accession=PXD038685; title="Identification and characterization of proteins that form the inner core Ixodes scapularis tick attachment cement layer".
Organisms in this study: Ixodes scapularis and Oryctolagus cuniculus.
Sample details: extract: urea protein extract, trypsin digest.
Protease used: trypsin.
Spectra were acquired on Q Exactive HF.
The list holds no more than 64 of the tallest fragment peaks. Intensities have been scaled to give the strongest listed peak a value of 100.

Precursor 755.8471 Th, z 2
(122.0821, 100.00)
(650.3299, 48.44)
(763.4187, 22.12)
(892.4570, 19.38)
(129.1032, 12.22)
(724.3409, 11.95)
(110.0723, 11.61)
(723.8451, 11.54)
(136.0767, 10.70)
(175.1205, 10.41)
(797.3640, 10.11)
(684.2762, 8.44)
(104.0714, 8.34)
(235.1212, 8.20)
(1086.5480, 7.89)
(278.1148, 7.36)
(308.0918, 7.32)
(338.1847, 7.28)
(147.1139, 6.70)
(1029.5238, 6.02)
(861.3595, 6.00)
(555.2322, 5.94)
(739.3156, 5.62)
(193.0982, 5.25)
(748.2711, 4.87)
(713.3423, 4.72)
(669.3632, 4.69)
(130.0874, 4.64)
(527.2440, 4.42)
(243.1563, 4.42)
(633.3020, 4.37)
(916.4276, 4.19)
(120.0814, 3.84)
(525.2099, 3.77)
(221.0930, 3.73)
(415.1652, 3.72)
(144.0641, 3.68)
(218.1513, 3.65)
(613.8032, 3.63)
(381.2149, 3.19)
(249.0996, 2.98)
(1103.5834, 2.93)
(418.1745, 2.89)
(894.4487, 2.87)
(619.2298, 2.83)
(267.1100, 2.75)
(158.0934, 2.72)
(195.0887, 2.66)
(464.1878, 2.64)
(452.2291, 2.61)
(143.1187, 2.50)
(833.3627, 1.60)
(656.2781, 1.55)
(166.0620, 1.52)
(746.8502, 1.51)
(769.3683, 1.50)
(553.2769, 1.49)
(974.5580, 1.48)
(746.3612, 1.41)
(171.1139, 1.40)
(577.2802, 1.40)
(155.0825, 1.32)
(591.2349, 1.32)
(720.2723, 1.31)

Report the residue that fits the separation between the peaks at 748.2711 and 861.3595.
The residue matching the gap of 113.0884 is leucine or isoleucine (L/I), residue mass 113.0841.

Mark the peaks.
110.0723 → immonium H
136.0767 → immonium Y
158.0934 → y1-NH3
175.1205 → y1
193.0982 → a2
221.0930 → b2
278.1148 → b3
338.1847 → y2
418.1745 → b5-CH4SO
452.2291 → y3
553.2769 → y4
555.2322 → b6-CH4SO
591.2349 → a6
619.2298 → b6
633.3020 → y5-NH3
650.3299 → y5
684.2762 → b7-CH4SO
723.8451 → precursor-CH4SO^2
724.3409 → precursor-CH4SO^2 isotope
746.8502 → precursor-H2O^2
748.2711 → b7
763.4187 → y6
797.3640 → b8-CH4SO
833.3627 → a8
861.3595 → b8
892.4570 → y7
1029.5238 → y8
1086.5480 → y9

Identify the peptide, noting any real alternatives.
GYGM[Oxidation]GHELPTNYR
ID confidence: secure, 99%

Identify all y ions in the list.
y1, y2, y3, y4, y5, y6, y7, y8 and y9.